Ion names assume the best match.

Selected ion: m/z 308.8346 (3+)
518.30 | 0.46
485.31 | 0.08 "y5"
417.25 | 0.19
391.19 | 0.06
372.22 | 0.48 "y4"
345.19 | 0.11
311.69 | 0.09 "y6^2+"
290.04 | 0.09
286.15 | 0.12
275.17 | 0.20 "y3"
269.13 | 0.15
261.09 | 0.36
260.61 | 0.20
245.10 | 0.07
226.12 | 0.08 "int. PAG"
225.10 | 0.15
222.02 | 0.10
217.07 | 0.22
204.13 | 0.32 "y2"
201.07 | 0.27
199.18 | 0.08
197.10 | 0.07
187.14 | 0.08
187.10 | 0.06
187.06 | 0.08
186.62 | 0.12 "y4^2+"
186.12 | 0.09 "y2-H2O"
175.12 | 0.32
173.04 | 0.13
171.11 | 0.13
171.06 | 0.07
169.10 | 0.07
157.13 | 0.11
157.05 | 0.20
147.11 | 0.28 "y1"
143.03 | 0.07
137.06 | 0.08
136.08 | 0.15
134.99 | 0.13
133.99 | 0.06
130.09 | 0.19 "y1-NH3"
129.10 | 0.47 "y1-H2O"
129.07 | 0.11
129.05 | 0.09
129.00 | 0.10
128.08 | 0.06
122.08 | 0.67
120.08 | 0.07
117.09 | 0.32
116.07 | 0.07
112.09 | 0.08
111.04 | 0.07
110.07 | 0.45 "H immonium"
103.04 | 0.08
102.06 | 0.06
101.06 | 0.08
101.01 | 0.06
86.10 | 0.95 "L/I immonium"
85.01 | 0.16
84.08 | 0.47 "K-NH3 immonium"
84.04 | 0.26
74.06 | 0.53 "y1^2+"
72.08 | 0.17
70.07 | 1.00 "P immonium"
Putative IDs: {"TNSHLPAGK": "99%"}
Chemical formula: C39H65N13O13
Monoisotopic mass: 923.4825 Da
Precursor error: -0.5 ppm
Share of listed intensity explained: 45%
Backbone bonds with an ion: 6 of 8
Protein: Fatty acid synthase subunit beta (FAS1, P07149)
Species: Saccharomyces cerevisiae
Precursor neutral mass: 923.482 Da

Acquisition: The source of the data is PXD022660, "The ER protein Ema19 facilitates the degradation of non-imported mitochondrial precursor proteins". Species listed for the study: Chlamydomonas reinhardtii and Saccharomyces cerevisiae. The sample: material: cell lysate; medium: full medium with 2% glucose; extract: GFP-Trap co-immunoprecipitation, on-bead tryptic digest. Proteolysis: trypsin. Spectra were acquired on Q Exactive HF. Fragments with a clear isotope pattern were recalculated as singly charged ions.